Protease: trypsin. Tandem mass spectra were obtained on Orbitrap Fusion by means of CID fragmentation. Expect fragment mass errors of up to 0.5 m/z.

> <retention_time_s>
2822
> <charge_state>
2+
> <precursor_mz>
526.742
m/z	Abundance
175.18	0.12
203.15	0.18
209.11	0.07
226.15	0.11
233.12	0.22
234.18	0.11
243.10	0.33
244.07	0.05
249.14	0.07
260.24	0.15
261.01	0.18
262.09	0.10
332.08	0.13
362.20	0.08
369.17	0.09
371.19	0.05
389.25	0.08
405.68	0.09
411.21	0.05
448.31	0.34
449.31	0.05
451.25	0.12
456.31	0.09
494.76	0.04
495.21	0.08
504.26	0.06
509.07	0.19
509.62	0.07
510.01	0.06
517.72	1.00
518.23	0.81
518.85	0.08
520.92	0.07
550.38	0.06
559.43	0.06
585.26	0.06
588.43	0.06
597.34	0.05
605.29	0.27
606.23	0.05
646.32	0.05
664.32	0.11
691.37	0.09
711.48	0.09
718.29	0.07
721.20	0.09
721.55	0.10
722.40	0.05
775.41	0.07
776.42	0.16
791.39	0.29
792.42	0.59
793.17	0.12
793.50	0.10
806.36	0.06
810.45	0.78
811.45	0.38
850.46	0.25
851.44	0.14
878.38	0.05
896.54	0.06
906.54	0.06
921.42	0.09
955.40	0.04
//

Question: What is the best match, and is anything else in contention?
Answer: MAEGNVEFR
Estimated probability: 99%

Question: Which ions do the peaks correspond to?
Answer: 517.72 precursor-H2O++; 850.46 y7; 203.15 b2; 851.44 y7 M+1; 332.08 b3; 451.25 y3; 175.18 y1; 664.32 y5; 921.42 y8; 389.25 b4; 585.26 b6-NH3; 550.38 y4; 878.38 b8; 646.32 y5-H2O; 371.19 b4-H2O

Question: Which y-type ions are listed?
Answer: y1, y3, y4, y5, y7 and y8.

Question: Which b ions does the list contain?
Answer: b2, b3, b4 and b8.

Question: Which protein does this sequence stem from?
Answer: PDZ domain-containing protein (AB1Y20_003528, A0AB34J4W2), residues 98 to 106.